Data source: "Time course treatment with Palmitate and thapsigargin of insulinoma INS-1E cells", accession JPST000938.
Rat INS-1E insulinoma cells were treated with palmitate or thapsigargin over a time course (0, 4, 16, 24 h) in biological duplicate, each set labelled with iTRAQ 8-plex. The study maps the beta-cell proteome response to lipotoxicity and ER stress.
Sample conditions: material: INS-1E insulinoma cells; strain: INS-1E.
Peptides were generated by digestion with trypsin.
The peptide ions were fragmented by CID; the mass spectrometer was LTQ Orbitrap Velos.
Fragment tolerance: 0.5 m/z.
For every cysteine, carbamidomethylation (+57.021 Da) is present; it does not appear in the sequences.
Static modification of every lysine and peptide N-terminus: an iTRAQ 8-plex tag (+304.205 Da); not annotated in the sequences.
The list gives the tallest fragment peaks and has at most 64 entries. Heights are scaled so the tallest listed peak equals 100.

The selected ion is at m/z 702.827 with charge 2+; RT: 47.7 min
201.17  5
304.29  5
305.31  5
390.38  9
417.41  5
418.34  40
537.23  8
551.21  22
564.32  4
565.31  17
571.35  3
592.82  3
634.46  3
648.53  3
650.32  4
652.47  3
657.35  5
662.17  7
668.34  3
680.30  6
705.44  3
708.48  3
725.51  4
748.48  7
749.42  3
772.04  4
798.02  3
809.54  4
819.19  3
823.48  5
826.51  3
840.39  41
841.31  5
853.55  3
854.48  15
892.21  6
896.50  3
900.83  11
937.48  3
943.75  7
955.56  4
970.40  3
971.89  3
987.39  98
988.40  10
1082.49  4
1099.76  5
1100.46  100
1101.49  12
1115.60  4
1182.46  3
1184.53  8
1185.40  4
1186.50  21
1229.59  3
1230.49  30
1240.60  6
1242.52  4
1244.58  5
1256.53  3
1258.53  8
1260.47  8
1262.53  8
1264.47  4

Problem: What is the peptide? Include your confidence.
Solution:
  LFCETCDR (confidence 99%)

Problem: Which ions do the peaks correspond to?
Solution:
* 987.39 = y7
* 840.39 = y6
* 418.34 = b1
* 1230.49 = b7
* 551.21 = y4
* 565.31 = b2
* 854.48 = b4
* 988.40 = y7 isotope
* 390.38 = a1
* 680.30 = y5
* 841.31 = y6 isotope
* 1115.60 = b6
* 725.51 = b3
* 955.56 = b5
* 970.40 = y7-17
* 826.51 = a4
* 937.48 = b5-18

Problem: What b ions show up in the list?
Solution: b1, b2, b3, b4, b5, b6 and b7.

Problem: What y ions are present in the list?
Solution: y4, y5, y6 and y7.

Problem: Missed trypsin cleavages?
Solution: Missed sites: 0.